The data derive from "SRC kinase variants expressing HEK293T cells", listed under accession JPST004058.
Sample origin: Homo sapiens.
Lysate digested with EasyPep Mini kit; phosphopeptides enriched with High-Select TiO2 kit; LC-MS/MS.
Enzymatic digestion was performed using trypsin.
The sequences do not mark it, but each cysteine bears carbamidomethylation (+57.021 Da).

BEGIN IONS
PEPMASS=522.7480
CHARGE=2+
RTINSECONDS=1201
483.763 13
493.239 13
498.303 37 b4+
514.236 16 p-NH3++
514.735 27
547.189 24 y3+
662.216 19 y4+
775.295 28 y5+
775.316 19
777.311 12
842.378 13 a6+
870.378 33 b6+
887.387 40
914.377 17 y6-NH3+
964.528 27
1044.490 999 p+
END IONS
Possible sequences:
* LRIDY[+79.9663]ER (90%)
Calculated monoisotopic mass: 1043.4801 Da
Precursor mass error: +1.3 ppm
Cleavages seen: 4 of 6
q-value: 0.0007
Measured neutral mass: 1043.481 Da